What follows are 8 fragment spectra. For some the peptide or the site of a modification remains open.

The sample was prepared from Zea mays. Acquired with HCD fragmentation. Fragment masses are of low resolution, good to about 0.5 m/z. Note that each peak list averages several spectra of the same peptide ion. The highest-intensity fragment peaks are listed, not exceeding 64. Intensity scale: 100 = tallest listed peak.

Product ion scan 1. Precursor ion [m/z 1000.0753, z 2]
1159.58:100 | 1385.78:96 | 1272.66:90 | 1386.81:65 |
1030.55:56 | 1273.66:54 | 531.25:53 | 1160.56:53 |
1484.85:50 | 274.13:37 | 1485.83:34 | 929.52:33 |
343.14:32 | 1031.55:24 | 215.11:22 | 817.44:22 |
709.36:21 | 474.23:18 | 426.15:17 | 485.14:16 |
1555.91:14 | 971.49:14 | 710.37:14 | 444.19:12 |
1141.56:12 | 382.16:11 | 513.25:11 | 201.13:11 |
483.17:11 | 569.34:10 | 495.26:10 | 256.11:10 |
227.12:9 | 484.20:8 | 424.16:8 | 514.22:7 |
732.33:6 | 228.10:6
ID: TIQTAVLIETLTALGAEVR
Chance of being right: 0.99
Alternative assignments: none
Mods: none
Residues the ladder does not order: T1-I2, L11-L14, A16-E17, V18-R19
Fragment ions: 1159.58 y11 | 1385.78 y13 | 1272.66 y12 | 1386.81 y13 isotope | 1030.55 y10 | 1273.66 y12 isotope | 531.25 y5 | 1160.56 y11 isotope | 1484.85 y14 | 274.13 y2 | 1485.83 y14 isotope | 929.52 y9 | 343.14 b3 | 1031.55 y10 isotope | 215.11 b2 | 709.36 b7-H2O | 474.23 y4 | 426.15 b4-H2O | 1555.91 y15 | 444.19 b4 | 1141.56 y11-H2O | 513.25 y5-H2O | 256.11 y2-H2O

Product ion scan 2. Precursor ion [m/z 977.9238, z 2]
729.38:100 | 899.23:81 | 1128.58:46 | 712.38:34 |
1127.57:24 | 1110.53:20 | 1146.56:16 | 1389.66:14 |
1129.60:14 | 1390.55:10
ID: RGATDLDS(+79.97)DVDFDHRR
Chance of being right: 0.65
Alternative assignments: RGAT(+79.97)DLDSDVDFDHRR (prob. 0.25)
Localization is not certain.
Fragment ions (top candidate): 729.38 b7 | 1128.58 y9-H3PO4 | 712.38 b7-NH3 or y5-H2O | 1127.57 b11-H3PO4 | 1110.53 b10 | 1389.66 b13-H3PO4 | 1129.60 y9-H3PO4 isotope | 1390.55 b13-H3PO4 isotope

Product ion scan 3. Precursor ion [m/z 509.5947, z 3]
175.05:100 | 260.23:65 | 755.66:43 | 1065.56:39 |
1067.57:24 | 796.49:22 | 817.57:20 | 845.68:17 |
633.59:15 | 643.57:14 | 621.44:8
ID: SDSDDDHLLGVILK
Chance of being right: 0.60
Alternative assignments: other (prob. 0.40)
Fragment ions: 175.05 a2 | 260.23 y2 | 755.66 y7

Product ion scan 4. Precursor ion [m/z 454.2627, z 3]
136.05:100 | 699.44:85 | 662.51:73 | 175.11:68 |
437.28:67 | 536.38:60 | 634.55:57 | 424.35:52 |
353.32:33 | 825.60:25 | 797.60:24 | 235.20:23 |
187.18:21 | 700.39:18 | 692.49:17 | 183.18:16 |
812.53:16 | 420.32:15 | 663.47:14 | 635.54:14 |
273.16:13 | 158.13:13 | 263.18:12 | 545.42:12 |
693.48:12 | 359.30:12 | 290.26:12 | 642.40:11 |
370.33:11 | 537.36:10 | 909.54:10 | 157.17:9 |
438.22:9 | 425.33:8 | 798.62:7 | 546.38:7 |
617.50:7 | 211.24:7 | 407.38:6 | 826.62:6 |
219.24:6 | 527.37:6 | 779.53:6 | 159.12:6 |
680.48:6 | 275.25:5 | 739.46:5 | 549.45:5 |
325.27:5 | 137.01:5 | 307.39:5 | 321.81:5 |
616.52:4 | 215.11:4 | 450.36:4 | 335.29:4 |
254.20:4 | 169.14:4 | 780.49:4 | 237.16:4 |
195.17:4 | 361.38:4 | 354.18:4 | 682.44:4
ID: RPVVPLYVFDR
Chance of being right: 0.99
Alternative assignments: none
Mods: none
Residues the ladder does not order: R1-P2
Fragment ions: 136.05 immonium Y | 699.44 y5 | 662.51 b6 | 175.11 y1 | 437.28 y3 | 536.38 y4 | 424.35 a4 | 353.32 b3 | 825.60 b7 | 700.39 y5 isotope | 812.53 y6 | 420.32 y3-NH3 | 663.47 b6 isotope | 273.16 y2-NH3 | 158.13 y1-NH3 | 545.42 y9-H2O^2+ | 290.26 y2 | 537.36 y4 isotope | 909.54 y7 | 157.17 y1-H2O | 438.22 y3 isotope | 826.62 b7 isotope | 219.24 y3^2+ | 527.37 b9-H2O^2+ | 275.25 b5^2+ | 549.45 b5 | 325.27 a3 | 335.29 b3-H2O | 254.20 b2 | 354.18 b3 isotope | 682.44 y5-NH3

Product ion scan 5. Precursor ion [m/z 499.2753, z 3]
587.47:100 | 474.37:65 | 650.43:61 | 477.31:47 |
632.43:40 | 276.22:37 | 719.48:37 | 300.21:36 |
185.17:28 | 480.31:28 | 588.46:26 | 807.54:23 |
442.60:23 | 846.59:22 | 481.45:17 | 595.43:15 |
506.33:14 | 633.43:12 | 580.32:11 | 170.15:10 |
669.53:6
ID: SGPHTVASTALDVLK
Chance of being right: 0.90
Alternative assignments: none
Mods: none
Residues the ladder does not order: S1-T5, V6-A7, S8-A10, D12-K15
Fragment ions: 587.47 y5 | 474.37 y4 | 650.43 b7 | 632.43 b7-H2O | 719.48 b8-H2O | 480.31 b5 | 588.46 y5 isotope | 846.59 y8 | 633.43 b7-H2O isotope

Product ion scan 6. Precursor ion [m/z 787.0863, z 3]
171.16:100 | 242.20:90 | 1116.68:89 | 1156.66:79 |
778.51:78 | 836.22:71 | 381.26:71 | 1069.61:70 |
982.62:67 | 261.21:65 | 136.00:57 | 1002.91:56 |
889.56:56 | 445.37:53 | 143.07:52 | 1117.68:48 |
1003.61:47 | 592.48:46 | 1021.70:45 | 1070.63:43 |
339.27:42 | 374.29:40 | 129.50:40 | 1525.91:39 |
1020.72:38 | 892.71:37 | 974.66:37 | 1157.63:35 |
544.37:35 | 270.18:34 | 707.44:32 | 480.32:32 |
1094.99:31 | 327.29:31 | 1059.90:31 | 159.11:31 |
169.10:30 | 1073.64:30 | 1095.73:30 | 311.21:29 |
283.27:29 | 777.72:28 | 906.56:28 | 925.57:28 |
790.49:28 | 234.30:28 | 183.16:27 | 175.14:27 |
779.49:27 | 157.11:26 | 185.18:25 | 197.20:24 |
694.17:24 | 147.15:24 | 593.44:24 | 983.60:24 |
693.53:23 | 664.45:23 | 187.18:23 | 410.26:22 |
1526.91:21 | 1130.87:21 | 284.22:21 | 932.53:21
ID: VAAIGGIDHPNVVPLQAYYFSK
Chance of being right: 0.99
Alternative assignments: none
Mods: none
Residues the ladder does not order: G6-I7, D8-H9, P10-V13, P14-L15
Fragment ions: 171.16 b2 | 242.20 b3 | 1116.68 y9 | 778.51 y6 | 381.26 y3 | 136.00 immonium Y | 1002.91 y18^2+ | 889.56 y15^2+ | 1117.68 y9 isotope | 1525.91 y13 | 974.66 y17^2+ | 544.37 y4 | 707.44 y5 | 1094.99 y20^2+ | 1059.90 y19^2+ | 906.56 y7 | 234.30 y2 | 779.49 y6 isotope | 147.15 y1 | 1526.91 y13 isotope | 1130.87 y21^2+

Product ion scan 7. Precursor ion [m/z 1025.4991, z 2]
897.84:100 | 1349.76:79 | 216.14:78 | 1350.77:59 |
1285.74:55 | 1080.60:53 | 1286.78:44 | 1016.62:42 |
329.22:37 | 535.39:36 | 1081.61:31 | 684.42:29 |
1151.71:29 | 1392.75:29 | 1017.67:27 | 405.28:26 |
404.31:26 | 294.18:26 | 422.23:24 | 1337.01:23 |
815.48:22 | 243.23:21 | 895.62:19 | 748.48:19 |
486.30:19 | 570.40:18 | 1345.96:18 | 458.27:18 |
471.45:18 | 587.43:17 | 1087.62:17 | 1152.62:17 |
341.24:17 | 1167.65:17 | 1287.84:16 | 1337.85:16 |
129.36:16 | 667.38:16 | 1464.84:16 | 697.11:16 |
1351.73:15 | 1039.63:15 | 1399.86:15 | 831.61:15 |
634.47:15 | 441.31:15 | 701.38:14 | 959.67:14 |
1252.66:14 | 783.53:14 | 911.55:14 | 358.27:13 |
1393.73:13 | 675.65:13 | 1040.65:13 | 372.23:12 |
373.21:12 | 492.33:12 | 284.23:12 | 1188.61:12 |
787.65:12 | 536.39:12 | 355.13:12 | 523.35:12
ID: TNLEENPTAGGAFNVIQM(+15.99)K
Chance of being right: 0.99
Alternative assignments: none
Mods: oxidation on M18
Residues the ladder does not order: T1-N2, G10-A12, M18-K19
Fragment ions: 1349.76 y13 | 216.14 b2 | 1350.77 y13 isotope | 1080.60 y10 | 1016.62 precursor-H2O^2+ | 329.22 b3 | 535.39 y4 | 1081.61 y10 isotope | 684.42 b6-NH3 | 1151.71 y11 | 405.28 y3-NH3 | 404.31 y3-H2O | 294.18 y2 | 422.23 y3 | 895.62 y7 | 748.48 y6 | 570.40 b5-NH3 | 458.27 b4 | 587.43 b5 | 1152.62 y11 isotope | 634.47 y5 | 441.31 b4-NH3 | 701.38 b6 | 1252.66 y12 | 675.65 y13^2+ | 536.39 y4 isotope

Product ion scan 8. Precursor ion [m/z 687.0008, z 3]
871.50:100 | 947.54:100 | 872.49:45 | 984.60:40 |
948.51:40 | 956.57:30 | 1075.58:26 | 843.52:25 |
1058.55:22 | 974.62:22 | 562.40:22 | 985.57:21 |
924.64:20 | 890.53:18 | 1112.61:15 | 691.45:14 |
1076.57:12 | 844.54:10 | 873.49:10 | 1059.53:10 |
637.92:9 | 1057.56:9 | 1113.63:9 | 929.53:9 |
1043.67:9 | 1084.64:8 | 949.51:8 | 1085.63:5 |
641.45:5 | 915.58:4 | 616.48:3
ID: RQFFEYLQGEAESGLER
Chance of being right: 0.90
Alternative assignments: none
Mods: none
Residues the ladder does not order: R1-Y6, E10-R17
Fragment ions: 871.50 b6 | 947.54 y9 | 872.49 b6 isotope | 984.60 b7 | 948.51 y9 isotope | 956.57 a7 | 1075.58 y10 | 843.52 a6 | 1058.55 y10-NH3 | 562.40 b4-NH3 | 985.57 b7 isotope | 890.53 y8 | 1112.61 b8 | 691.45 b5-NH3 | 1076.57 y10 isotope | 1059.53 y10-NH3 isotope | 1057.56 y10-H2O | 1113.63 b8 isotope | 929.53 y9-H2O | 1084.64 a8